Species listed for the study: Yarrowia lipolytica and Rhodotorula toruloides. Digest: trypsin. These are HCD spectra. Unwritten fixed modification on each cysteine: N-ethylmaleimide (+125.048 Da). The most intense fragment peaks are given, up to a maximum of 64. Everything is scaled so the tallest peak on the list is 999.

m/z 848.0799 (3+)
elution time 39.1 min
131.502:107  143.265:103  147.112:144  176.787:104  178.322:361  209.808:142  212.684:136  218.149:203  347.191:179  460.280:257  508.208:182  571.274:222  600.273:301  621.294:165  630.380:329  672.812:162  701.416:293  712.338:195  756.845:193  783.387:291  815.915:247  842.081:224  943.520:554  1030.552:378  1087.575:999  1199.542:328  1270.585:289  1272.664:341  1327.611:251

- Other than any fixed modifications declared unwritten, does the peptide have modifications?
  No, none.

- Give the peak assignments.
  y1+ +K	147.11
y2+ +A	218.15
y3+ +E	347.19
y4+ +I	460.28
y6+ +GL	630.38
y7+ +A	701.42
y10+ +GGQ	943.52
y11+ +S	1030.55
y12+ +G	1087.58
y14+ +GQ	1272.66
b6+	712.34
b7+ +A	783.39
b13+	1199.54
b13++	600.27
b14+ +A	1270.59
b15+ +G	1327.61
b17++ +QG	756.85
prec-H2O+++	842.08

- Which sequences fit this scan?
  TMQTHLASGTGGGAGQGSGGQAGLIEAK - confident